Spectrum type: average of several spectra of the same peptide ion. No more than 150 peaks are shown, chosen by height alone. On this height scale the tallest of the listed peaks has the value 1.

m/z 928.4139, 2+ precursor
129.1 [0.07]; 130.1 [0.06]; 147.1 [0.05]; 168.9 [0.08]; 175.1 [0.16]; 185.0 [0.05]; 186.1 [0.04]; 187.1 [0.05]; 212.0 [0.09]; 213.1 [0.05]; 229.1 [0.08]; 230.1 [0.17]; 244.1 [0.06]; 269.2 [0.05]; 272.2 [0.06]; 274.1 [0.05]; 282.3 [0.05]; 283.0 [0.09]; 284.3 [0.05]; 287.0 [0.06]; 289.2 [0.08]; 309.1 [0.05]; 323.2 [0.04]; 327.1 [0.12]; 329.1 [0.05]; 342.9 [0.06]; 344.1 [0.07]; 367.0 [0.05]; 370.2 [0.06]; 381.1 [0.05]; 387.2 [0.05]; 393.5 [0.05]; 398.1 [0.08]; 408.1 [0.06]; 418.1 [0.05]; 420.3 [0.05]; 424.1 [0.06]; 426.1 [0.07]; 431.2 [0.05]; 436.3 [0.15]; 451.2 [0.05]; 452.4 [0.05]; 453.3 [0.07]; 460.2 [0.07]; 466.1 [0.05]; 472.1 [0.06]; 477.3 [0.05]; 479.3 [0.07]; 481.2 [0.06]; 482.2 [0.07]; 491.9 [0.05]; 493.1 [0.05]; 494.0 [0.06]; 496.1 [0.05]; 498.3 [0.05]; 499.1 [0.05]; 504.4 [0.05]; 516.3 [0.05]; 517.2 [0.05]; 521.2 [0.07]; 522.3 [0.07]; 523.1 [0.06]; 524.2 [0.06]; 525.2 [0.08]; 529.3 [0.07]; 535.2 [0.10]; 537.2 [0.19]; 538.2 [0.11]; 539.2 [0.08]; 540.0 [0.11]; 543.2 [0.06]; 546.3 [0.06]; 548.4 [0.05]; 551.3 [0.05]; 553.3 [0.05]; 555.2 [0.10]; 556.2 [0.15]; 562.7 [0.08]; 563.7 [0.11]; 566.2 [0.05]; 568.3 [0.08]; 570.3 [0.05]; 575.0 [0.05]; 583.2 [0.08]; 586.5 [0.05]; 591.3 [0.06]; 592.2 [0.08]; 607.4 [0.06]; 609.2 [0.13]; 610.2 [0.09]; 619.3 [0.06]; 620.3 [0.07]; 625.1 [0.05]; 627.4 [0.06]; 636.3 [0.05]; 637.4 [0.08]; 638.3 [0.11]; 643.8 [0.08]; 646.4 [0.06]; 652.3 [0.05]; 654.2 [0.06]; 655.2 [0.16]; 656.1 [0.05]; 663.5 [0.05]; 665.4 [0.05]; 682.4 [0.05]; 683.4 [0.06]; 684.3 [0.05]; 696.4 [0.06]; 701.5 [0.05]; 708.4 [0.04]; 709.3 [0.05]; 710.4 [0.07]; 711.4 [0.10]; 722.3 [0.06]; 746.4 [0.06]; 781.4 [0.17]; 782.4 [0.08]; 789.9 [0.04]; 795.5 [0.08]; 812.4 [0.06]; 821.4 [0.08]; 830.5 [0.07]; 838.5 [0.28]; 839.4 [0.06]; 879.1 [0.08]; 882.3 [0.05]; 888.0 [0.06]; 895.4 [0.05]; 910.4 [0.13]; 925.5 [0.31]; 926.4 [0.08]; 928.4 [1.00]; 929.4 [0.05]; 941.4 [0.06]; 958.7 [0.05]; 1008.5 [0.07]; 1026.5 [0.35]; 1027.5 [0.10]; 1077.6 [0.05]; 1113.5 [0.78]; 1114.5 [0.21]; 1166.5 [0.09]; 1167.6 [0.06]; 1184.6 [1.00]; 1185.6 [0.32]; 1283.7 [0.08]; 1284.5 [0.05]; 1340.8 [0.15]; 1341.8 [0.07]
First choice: DNNGDGVASTSGPFTFNR
Match confidence: confident, 99%
Molecular formula: C77H114N24O30
Monoisotopic mass: 1854.8133 Da
Matched intensity: 42%
Residues the ladder does not order: D1-N2, G4-D5, P13-F14
Assigned peaks: 175.1: y1 | 212.0: b2-18 | 230.1: b2 | 289.2: y2 | 327.1: b3-17 | 344.1: b3 | 436.3: y3 | 499.1: b5-17 | 537.2: y4 | 555.2: b6-18 | 556.2: b6-17 | 654.2: b7-18 | 655.2: b7-17 | 656.1: b7-17 M+1 | 781.4: y6 | 782.4: y6 M+1 | 812.4: b9-18 | 821.4: y7-17 | 838.5: y7 | 839.4: y7 M+1 | 925.5: y8 | 926.4: y8 M+1 | 1008.5: y9-18 | 1026.5: y9 | 1027.5: y9 M+1 | 1113.5: y10 | 1114.5: y10 M+1 | 1166.5: y11-18 | 1184.6: y11 | 1185.6: y11 M+1 | 1283.7: y12 | 1284.5: y12 M+1 | 1340.8: y13 | 1341.8: y13 M+1

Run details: Sampled organism(s): Zea mays. Precursor fragmentation: HCD. Fragment masses are of low resolution, good to about 0.5 m/z.